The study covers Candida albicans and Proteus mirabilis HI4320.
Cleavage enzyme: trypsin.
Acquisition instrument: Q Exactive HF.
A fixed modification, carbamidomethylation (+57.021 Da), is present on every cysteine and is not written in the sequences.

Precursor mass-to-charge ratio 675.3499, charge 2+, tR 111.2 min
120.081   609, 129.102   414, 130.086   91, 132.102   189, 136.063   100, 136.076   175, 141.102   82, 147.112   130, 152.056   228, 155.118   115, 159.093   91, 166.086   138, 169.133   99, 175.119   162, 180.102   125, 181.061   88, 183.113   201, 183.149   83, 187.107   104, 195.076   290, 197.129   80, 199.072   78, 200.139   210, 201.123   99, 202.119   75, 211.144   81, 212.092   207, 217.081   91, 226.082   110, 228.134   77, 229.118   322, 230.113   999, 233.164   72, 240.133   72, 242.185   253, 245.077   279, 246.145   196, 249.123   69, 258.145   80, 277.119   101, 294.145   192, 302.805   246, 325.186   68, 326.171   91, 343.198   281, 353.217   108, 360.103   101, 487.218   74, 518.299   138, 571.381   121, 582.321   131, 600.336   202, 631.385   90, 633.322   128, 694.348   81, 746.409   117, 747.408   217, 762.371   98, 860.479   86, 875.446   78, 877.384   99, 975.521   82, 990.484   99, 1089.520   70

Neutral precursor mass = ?
By the relation M = (m/z − 1.00728) × 2, M is 1348.685 Da.

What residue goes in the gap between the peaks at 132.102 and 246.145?
The gap is 114.043, which matches asparagine (N), residue mass 114.043.

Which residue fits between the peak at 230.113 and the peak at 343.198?
The step is 113.085; leucine or isoleucine (L/I) has residue mass 113.084 and matches it.

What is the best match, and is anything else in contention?
TQLKEFLDENI [high, 99%]

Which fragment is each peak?
y1: 132.10
y2: 246.15
b2: 230.11
b3: 343.20
b5: 600.34
b6: 747.41
b7: 860.48
b8: 975.52
y2-18: 228.13
y2-17: 229.12
y8-17: 990.48
b3-18: 325.19
b3-17: 326.17
b5-18: 582.32
a2: 202.12
internal LKEF: 518.30
imm F: 120.08

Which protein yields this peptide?
Thioredoxin (trxA, B4F1V4, Proteus mirabilis), residues 98 to 108.

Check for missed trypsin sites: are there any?
Total missed: 1 (after K4).

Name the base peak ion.
m/z 230.113 represents b2, namely the first 2 residues (TQ), charge 1+.

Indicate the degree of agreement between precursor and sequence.
By calculation the m/z is 675.3510, which means an error of -1.6 ppm.